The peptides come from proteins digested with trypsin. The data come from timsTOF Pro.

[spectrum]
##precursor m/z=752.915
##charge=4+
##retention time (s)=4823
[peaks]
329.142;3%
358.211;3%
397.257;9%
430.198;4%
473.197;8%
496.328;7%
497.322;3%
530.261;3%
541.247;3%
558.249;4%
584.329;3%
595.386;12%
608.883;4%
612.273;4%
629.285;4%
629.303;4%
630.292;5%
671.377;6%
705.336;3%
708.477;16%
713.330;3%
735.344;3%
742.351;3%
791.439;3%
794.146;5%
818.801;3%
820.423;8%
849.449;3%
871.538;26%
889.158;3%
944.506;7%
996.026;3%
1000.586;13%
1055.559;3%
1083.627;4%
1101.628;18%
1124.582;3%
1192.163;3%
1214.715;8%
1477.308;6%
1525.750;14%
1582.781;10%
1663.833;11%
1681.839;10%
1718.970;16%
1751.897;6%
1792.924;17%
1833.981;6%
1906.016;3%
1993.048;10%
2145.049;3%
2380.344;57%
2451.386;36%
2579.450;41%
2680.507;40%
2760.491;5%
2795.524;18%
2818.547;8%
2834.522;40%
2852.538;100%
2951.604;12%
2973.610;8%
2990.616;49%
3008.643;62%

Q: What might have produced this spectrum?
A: GVGDTQAPEIDRTELVLLTEYLVVHLK
Match probability: 99%

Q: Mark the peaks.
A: 329.14 = b4+, 397.26 = y3+, 430.20 = b5+, 496.33 = y4+, 530.26 = a6+, 558.25 = b6+, 595.39 = y5+, 612.27 = b7-NH3+, 629.29 = b7+, 708.48 = y6+, 735.34 = b14++, 871.54 = y7+, 996.03 = b19-H2O++, 1000.59 = y8+, 1083.63 = y9-H2O+, 1101.63 = y9+, 1214.72 = y10+, 1582.78 = b15+, 1663.83 = b16-H2O+, 1681.84 = b16+, 2380.34 = y20+, 2451.39 = y21+, 2579.45 = y22+, 2680.51 = y23+, 2795.52 = y24+, 2834.52 = y25-H2O+, 2852.54 = y25+, 2951.60 = y26+, 3008.64 = parent+

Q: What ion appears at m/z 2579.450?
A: For m/z 2579.450, the assignment is y22+: the last 22 residues (QAPEIDRTELVLLTEYLVVHLK), charge 1+.